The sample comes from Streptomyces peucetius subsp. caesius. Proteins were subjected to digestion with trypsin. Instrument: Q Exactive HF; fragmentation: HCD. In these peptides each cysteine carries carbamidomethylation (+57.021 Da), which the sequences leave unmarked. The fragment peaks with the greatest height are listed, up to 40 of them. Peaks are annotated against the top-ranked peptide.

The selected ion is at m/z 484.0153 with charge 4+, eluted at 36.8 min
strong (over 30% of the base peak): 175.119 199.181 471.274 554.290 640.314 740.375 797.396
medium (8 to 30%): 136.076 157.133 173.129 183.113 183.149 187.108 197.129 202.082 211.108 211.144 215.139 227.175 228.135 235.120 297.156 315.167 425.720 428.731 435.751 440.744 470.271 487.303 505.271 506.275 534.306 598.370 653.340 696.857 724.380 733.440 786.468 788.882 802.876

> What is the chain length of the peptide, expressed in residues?
Residue count: 16.

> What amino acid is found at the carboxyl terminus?
R (arginine).

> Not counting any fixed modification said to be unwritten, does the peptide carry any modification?
Modifications to report: none.

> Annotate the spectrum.
175.119 → y1 +R
534.306 → y4 +PVY
425.720 → y6^2 +CR
554.290 → y8^2 +KE
640.314 → y10^2 +GD
696.857 → y11^2 +L
740.375 → y12^2 +S
797.396 → y13^2 +N
227.175 → b2 +IL
788.882 → y13-NH3^2
199.181 → a2
197.129 → internal PV
202.082 → internal NS
228.135 → internal LN
297.156 → internal LNS-H2O
315.167 → internal LNS
136.076 → imm Y

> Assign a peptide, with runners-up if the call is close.
ILLNSLGDKECRPVYR [0.99]

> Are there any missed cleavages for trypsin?
Missed cleavage count: 1; located after K9.

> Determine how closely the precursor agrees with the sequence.
m/z calculated: 484.0136. Resulting error: +3.6 ppm.

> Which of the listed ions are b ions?
b2.